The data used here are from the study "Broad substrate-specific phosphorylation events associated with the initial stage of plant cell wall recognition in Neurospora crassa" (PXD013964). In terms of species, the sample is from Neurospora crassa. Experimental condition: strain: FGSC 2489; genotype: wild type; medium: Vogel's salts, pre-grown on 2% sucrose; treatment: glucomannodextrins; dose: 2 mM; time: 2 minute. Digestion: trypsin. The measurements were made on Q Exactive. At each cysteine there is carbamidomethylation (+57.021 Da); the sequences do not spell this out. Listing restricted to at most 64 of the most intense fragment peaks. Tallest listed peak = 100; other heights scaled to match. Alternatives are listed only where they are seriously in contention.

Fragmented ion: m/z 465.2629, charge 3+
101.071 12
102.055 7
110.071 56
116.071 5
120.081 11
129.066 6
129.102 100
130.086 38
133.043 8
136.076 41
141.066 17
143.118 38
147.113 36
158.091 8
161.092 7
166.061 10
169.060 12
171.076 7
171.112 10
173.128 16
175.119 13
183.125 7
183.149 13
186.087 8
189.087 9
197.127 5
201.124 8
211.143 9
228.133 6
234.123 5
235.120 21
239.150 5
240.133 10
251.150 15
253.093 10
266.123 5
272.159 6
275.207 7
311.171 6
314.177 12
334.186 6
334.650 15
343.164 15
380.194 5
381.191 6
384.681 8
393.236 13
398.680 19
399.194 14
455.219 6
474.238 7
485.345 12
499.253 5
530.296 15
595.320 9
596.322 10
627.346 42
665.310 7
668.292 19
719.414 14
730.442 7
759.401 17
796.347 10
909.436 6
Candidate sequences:
#1 RVHCDQLPLKK, 99%
Modifications: only the fixed ones
Molecular formula: C60H104N20O16S
Precursor mass error: +0.6 ppm
Matched intensity: 41%
Backbone bonds with an ion: 6 of 10
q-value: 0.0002
From protein: Cell wall biogenesis protein phosphatase Ssd1 (gul-1, Q1K842)
Location: 1155-1165
Precursor neutral mass: 1392.767 Da
Stretches of unproven order: R1-H3, C4-D5, P8-L9
Identified fragments:
101.071 → imm Q
110.071 → imm H
120.081 → b2-NH3++
129.102 → y1-H2O
130.086 → y1-NH3
133.043 → imm C(cam)
147.113 → y1
239.150 → b2-NH3
275.207 → y2
334.650 → b5++
393.236 → b3
398.680 → b6++
455.219 → b7++
485.345 → y4
668.292 → b5
796.347 → b6
909.436 → b7